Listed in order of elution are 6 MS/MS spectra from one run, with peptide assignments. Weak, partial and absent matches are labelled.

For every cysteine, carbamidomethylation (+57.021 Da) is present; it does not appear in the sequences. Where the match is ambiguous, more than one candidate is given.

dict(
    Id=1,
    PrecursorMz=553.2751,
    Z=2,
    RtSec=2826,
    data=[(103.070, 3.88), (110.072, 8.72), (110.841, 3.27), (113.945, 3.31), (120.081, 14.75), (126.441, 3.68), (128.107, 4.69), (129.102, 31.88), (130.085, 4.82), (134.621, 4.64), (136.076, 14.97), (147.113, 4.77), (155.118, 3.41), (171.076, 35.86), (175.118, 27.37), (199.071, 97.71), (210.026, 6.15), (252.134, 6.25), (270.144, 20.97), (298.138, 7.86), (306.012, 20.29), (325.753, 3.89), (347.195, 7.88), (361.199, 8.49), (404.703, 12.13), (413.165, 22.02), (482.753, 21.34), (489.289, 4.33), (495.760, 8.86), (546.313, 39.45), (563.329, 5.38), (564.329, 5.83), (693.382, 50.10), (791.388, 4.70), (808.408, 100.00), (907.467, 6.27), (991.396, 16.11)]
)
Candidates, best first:
* (+26.02)-DGVDFGKWR: probable, 85%
Modified residues: an acetaldehyde adduct on the N-terminus; Error: +0.4 ppm; Intensity explained: 74%; Protein match: Fructose-bisphosphate aldolase B (ALDOB, P05062); Protein's organism: Homo sapiens
Peak identities:
| m/z | ion |
|---|---|
| 175.118 | y1 |
| 361.199 | y2 |
| 489.289 | y3 |
| 546.313 | y4 |
| 693.382 | y5 |
| 347.195 | y5^2+ |
| 808.408 | y6 |
| 404.703 | y6^2+ |
| 907.467 | y7 |
| 482.753 | y8^2+ |
| 199.071 | b2 |
| 298.138 | b3 |
| 413.165 | b4 |
| 791.388 | y6-17 |
| 171.076 | a2 |
| 270.144 | a3 |
| 120.081 | imm(F) |

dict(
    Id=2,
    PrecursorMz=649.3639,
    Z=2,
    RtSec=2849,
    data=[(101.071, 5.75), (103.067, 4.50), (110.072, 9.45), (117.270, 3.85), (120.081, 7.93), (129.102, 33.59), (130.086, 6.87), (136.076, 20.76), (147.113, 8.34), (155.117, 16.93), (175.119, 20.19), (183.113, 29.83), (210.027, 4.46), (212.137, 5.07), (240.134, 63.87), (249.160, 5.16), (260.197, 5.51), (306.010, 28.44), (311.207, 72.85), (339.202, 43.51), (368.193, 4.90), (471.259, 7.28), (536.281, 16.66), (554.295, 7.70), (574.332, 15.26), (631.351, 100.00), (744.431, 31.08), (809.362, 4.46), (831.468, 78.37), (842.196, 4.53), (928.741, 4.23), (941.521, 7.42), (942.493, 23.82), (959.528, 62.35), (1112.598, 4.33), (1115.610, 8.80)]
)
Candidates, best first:
* (+26.02)-VGGVQSLGGTGALR: probable, 90%
Modified residues: an acetaldehyde adduct on the N-terminus; Error: -1.3 ppm; Intensity explained: 79%; Protein match: Aspartate aminotransferase, cytoplasmic (GOT1, P17174); Protein's organism: Homo sapiens
Peak identities:
| m/z | ion |
|---|---|
| 175.119 | y1 |
| 574.332 | y6 |
| 631.351 | y7 |
| 744.431 | y8 |
| 831.468 | y9 |
| 959.528 | y10 |
| 1115.610 | y12 |
| 183.113 | b2 |
| 240.134 | b3 |
| 339.202 | b4 |
| 554.295 | b6 |
| 941.521 | y10-18 |
| 942.493 | y10-17 |
| 471.259 | y10-18^2+ |
| 536.281 | b6-18 |
| 155.117 | a2 |
| 212.137 | a3 |
| 311.207 | a4 |
| 101.071 | imm(Q) |

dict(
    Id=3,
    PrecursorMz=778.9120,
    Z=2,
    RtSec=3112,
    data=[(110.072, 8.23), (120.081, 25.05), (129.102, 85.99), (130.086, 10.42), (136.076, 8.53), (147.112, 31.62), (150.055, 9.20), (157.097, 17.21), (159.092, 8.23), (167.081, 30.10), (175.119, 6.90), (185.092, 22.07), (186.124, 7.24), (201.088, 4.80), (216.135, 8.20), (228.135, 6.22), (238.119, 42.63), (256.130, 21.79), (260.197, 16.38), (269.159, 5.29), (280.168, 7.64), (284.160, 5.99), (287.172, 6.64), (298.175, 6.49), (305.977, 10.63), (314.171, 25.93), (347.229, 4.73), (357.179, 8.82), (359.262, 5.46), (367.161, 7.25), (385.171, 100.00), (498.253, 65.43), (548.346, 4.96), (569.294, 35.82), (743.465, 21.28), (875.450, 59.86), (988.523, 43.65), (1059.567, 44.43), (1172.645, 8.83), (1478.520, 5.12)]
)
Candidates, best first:
* (+26.02)-ASAELALGENSEVLK: probable, 90%
Modified residues: an acetaldehyde adduct on the N-terminus; Error: +0.1 ppm; Intensity explained: 81%; Protein match: Aspartate aminotransferase, mitochondrial (GOT2, P00505); Protein's organism: Homo sapiens
Peak identities:
| m/z | ion |
|---|---|
| 147.112 | y1 |
| 260.197 | y2 |
| 359.262 | y3 |
| 875.450 | y8 |
| 988.523 | y9 |
| 1059.567 | y10 |
| 1172.645 | y11 |
| 185.092 | b2 |
| 256.130 | b3 |
| 385.171 | b4 |
| 498.253 | b5 |
| 569.294 | b6 |
| 129.102 | y1-18 |
| 130.086 | y1-17 |
| 167.081 | b2-18 |
| 238.119 | b3-18 |
| 367.161 | b4-18 |
| 157.097 | a2 |
| 228.135 | a3 |
| 357.179 | a4 |
| 201.088 | int. AE |
| 314.171 | int. AEL |

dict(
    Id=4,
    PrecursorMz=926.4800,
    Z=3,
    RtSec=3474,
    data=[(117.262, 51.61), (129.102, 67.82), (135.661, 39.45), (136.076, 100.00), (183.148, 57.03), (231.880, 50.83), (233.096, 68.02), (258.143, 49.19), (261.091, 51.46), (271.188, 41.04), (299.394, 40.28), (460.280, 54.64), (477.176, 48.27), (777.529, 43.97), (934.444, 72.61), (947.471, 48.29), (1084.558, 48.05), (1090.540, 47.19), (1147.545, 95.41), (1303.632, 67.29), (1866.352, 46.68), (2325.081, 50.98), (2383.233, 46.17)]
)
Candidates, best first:
* EMYALTQGRVPIIGVGGVSSGQDALEK at M+2: possible, 50%
* EMYALTQ(+0.98)GRVPIIGVGGVSSGQDALEK at M+1: unlikely, 10%
Peak identities under the best match:
| m/z | ion |
|---|---|
| 460.280 | y4 |
| 934.444 | y9 |
| 1090.540 | y11 |
| 1147.545 | y12 |
| 1303.632 | y14 |
| 261.091 | b2 |
| 129.102 | y1-18 |
| 258.143 | y2-18 |
| 477.176 | b4-18 |
| 233.096 | a2 |
| 136.076 | imm(Y) |

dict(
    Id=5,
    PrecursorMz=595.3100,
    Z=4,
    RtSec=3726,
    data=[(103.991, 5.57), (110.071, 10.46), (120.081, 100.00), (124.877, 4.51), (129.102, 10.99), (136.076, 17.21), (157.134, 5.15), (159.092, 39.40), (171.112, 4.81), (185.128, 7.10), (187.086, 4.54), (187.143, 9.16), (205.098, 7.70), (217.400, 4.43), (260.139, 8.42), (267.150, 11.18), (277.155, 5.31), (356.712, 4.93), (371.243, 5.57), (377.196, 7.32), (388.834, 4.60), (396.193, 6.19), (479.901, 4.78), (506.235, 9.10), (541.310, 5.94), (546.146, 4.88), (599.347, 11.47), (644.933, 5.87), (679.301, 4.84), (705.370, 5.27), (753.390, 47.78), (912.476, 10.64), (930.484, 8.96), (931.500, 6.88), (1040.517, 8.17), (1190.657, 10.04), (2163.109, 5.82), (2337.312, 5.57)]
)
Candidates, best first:
* TIRLDETTLFFTWPDGHVTK at M+1: probable, 90%
Modified residues: none; Intensity explained: 70%; Protein match: Trimethyllysine dioxygenase, mitochondrial (TMLHE, Q9NVH6); Protein's organism: Homo sapiens
Peak identities:
| m/z | ion |
|---|---|
| 541.310 | y5 |
| 753.390 | y7 |
| 377.196 | y7^2+ |
| 1040.517 | y9 |
| 2163.109 | y18 |
| 371.243 | b3 |
| 599.347 | b5 |
| 930.484 | b8 |
| 1190.657 | b10 |
| 129.102 | y1-18 |
| 912.476 | b8-18 |
| 187.143 | a2 |
| 396.193 | int. FFT |
| 506.235 | int. PDGHV |
| 110.071 | imm(H) |
| 120.081 | imm(F) |
| 159.092 | imm(W) |

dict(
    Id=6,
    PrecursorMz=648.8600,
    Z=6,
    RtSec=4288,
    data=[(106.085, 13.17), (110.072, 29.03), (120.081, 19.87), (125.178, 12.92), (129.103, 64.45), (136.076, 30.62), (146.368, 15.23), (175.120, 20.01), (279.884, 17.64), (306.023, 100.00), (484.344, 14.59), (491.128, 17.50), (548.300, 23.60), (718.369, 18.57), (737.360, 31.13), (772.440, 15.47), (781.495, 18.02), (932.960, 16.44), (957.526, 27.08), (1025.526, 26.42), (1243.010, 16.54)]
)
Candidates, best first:
* KQLLLANLPQELLQAYGKDYIEHLHGQFLHSLR at M+2: possible, 55%
Peak identities:
| m/z | ion |
|---|---|
| 175.120 | y1 |
| 772.440 | y6 |
| 957.526 | y8 |
| 932.960 | y15^2+ |
| 1025.526 | y17^2+ |
| 781.495 | b7 |
| 110.072 | imm(H) |
| 120.081 | imm(F) |
| 136.076 | imm(Y) |

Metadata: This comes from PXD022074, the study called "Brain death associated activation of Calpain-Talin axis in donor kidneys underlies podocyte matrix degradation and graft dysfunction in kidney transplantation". The analysed material came from Homo sapiens. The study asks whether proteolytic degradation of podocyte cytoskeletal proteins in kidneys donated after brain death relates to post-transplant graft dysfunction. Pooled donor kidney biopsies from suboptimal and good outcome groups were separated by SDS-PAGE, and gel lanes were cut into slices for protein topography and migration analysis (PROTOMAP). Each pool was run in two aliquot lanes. The digestion used trypsin. Data were collected on Q Exactive HF.